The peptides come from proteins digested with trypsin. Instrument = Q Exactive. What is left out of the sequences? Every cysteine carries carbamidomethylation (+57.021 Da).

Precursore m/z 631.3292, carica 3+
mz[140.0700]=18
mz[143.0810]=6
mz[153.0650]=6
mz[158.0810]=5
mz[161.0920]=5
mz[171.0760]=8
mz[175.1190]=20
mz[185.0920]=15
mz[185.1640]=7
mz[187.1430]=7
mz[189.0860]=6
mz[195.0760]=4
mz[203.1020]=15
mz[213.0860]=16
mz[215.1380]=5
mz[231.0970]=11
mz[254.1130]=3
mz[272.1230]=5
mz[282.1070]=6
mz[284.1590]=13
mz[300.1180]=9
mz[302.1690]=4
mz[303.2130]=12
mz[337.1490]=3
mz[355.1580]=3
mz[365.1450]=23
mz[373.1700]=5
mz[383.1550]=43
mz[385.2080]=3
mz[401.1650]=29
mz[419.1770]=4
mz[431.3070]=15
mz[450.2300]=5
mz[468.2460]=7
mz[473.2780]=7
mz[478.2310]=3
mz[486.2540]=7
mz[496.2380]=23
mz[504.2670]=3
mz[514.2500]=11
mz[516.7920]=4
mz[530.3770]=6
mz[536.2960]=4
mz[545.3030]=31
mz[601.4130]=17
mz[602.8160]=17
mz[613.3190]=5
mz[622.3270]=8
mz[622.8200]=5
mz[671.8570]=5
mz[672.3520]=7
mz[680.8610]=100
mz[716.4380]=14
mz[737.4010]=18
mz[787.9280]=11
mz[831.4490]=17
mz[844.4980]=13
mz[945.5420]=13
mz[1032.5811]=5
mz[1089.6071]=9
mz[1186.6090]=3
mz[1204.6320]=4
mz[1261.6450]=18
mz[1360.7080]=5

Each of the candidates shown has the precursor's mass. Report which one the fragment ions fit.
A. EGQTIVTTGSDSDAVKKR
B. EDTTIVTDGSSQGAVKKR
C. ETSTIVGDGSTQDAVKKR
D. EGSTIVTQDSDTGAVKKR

ETSTIVGDGSTQDAVKKR (C).

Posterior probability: 99%
Peak labels:
175.12 y1 +R
303.21 y2 +K
431.31 y3 +K
530.38 y4 +V
601.41 y5 +A
716.44 y6 +D
844.50 y7 +Q
945.54 y8 +T
473.28 y8 2+
1032.58 y9 +S
516.79 y9 2+
1089.61 y10 +G
545.30 y10 2+
1204.63 y11 +D
602.82 y11 2+
1261.65 y12 +G
1360.71 y13 +V
680.86 y13 2+
737.40 y14 2+ +I
787.93 y15 2+ +T
831.45 y16 2+ +S
231.10 b2 +ET
419.18 b4 +ST
536.30 y10-H2O 2+
1186.61 y11-H2O
622.33 y12-H2O 2+
622.82 y12-NH3 2+
671.86 y13-H2O 2+
672.35 y13-NH3 2+
213.09 b2-H2O
300.12 b3-H2O
401.17 b4-H2O
514.25 b5-H2O
613.32 b6-H2O
203.10 a2
161.09 int. TS-CO
171.08 int. TS-H2O
187.14 int. TI-CO
189.09 int. TS
215.14 int. TI
272.12 int. VGD
284.16 int. STI-H2O
302.17 int. STI
385.21 int. IVGD